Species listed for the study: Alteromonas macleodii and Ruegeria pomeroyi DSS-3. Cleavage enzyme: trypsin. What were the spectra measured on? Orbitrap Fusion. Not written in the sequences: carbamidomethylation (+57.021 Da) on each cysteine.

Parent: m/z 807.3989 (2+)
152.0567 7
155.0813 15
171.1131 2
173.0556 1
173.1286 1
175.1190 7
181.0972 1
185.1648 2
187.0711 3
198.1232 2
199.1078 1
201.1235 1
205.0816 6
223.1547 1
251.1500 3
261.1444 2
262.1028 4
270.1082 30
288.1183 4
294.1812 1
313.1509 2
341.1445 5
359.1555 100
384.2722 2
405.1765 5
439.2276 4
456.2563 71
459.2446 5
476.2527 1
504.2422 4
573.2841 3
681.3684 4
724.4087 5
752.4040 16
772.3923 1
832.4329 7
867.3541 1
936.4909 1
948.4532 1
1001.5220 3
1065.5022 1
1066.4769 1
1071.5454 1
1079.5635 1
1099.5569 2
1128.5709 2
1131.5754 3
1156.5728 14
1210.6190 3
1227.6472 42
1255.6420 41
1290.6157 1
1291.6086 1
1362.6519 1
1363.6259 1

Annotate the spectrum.
  205.0816 y2
  262.1028 y3
  359.1555 y4
  456.2563 b4
  681.3684 b7
  752.4040 b8
  936.4909 b10
  1099.5569 b11
  1156.5728 b12
  1255.6420 b13
  187.0711 y2-18
  341.1445 y4-18
  439.2276 b4-17
  832.4329 b9-17
  724.4087 a8
  1128.5709 a12
  1227.6472 a13
  155.0813 PG internal
  173.0556 GD internal
  270.1082 DPG internal
  405.1765 PSYG internal
  504.2422 PSYGV internal

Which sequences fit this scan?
{"RALDPGAAPSYGVPGDA": 0.99}

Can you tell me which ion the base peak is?
For m/z 359.1555, the assignment is y4: the last 4 residues (PGDA), charge 1+.

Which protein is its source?
Major pilin protein fimA (SPO3679, Q5LM84, Ruegeria pomeroyi), residues 208 to 224.

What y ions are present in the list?
y2, y3 and y4.

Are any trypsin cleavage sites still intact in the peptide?
The missed-cleavage count is 1, with no cut after R1.